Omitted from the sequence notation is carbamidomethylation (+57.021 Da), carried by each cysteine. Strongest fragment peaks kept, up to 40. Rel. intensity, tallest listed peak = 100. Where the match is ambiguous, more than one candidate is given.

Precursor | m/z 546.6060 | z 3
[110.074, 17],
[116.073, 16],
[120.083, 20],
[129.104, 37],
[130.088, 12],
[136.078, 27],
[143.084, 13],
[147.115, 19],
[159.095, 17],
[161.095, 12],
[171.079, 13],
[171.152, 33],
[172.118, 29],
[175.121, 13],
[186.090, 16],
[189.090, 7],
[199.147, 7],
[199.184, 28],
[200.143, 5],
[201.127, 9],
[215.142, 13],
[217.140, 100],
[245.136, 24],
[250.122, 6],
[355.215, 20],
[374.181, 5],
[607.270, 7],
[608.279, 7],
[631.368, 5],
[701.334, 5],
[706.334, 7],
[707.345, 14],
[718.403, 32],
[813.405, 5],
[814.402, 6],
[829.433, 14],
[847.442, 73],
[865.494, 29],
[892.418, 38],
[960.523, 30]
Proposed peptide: FNERMLESYLHAK
Match confidence: highly likely
Other possibilities: none
Modified residues: none
Mass error: -4.3 ppm
Share of listed intensity explained: 41%
Source protein: Histone-arginine methyltransferase CARM1 (CARM1, Q86X55)
Location: 264-276
Protein's organism: Homo sapiens
Precursor neutral mass: 1636.796 Da
Order not shown by the fragments: F1-M5, Y9-L10, H11-A12
Assigned peaks: 110.074 Imm-H; 120.083 Imm-F; 129.104 y1-H2O; 130.088 y1-NH3; 136.078 Imm-Y; 147.115 y1; 200.143 y2-H2O; 201.127 y2-NH3; 355.215 y3; 374.181 MLE internal; 631.368 y5; 718.403 y6; 829.433 y7-H2O; 847.442 y7; 960.523 y8

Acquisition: The sample analysed here came from Homo sapiens. Fragmentation mode: HCD.